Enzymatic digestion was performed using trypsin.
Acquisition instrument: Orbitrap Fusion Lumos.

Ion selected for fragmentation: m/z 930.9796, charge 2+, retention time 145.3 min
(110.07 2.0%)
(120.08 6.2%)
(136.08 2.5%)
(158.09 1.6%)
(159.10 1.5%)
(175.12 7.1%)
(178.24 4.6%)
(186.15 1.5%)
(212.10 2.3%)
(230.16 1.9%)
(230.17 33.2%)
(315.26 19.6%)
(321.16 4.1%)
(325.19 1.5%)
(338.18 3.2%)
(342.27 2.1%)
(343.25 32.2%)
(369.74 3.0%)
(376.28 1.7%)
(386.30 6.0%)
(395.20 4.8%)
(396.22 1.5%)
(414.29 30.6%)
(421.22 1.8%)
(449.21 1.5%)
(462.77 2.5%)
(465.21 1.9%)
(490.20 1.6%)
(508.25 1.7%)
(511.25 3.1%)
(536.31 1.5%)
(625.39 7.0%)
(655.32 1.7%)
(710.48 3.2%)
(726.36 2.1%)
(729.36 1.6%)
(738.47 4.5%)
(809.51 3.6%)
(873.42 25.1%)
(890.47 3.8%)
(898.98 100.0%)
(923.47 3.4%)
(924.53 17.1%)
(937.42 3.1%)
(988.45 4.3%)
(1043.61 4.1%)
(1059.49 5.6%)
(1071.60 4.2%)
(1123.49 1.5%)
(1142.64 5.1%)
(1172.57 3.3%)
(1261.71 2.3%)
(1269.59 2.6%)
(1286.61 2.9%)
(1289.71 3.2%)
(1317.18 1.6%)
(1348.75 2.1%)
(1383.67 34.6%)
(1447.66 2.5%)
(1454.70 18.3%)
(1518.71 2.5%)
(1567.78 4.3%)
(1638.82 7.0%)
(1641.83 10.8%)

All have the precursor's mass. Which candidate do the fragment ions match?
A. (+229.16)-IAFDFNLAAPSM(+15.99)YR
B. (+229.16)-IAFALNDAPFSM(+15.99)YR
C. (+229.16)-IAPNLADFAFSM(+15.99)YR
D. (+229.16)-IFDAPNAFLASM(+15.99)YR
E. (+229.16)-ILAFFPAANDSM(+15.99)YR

C

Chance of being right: 99%
Fragment ions: p-CH4SO++ (898.98); y12-CH4SO (1383.67); cleaved tag (230.17); b1 (343.25); b2 (414.29); y7-CH4SO (873.42); a1 (315.26); y13-CH4SO (1454.70); b7 (924.53); y1 (175.12); b4 (625.39); imm. F (120.08); a2 (386.30); y9-CH4SO (1059.49); b9 (1142.64); b5 (738.47); y8-CH4SO (988.45); b8 (1071.60); y2-NH3 (321.16); a8 (1043.61); b6 (809.51); y10-CH4SO (1172.57); y2 (338.18); a5 (710.48); b10 (1289.71); y7 (937.42); internal PNLAD (511.25); y11-CH4SO (1286.61); y12 (1447.66); imm. Y (136.08); y13 (1518.71); a10 (1261.71); y6-CH4SO (726.36); y3-CH4SO (421.22); y5-CH4SO (655.32); y4-CH4SO (508.25); y1-NH3 (158.09); internal APNL (396.22); internal PNL (325.19); y9 (1123.49)